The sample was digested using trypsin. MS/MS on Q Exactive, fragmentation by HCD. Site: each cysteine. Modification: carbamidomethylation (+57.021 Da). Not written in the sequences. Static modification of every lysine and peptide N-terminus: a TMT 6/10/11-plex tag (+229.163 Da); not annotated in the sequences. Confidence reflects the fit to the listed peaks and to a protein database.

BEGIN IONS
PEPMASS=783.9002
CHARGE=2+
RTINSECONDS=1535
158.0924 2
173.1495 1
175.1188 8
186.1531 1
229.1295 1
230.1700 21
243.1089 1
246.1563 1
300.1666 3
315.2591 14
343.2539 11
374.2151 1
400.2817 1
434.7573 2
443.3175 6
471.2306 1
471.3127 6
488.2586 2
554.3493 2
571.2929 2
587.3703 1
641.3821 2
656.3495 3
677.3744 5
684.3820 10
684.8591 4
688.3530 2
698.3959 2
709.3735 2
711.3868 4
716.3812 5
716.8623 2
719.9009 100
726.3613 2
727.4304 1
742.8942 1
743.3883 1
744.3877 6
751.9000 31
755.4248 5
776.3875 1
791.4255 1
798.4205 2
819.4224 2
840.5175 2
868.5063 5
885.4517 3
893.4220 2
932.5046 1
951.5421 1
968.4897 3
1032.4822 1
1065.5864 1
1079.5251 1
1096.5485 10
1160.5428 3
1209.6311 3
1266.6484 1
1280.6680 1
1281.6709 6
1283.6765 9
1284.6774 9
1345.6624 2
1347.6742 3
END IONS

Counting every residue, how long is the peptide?
It contains 11 residues.

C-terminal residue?
That is arginine (R).

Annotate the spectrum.
y1-17 (158.0924), y1 (175.1188), y2-17 (229.1295), cleaved tag (230.1700), y2 (246.1563), a1 (315.2591), b1 (343.2539), y3 (374.2151), a2 (443.3175), y4-17 (471.2306), b2 (471.3127), y4 (488.2586), b3-64 (554.3493), y5-64 (571.2929), b4-64 (641.3821), y6-64 (684.3820), b4-17 (688.3530), p-64^2 (751.9000), b5-64 (755.4248), a5 (791.4255), y7-64 (798.4205), b5 (819.4224), b6-64 (868.5063), y8-64 (885.4517), b6 (932.5046), y9-64 (1032.4822), y10-64 (1160.5428)

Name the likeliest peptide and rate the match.
IQM[Oxidation]SNLM[Oxidation]NQAR
ID confidence: 99%

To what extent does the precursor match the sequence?
The mass error is +0.1 ppm, as the calculated m/z is 783.9001.

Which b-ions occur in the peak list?
b1, b2, b5 and b6.

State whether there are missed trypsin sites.
None present.

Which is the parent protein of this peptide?
V-type proton ATPase subunit E 1 (Atp6v1e1, Q6PCU2), residues 70 to 80.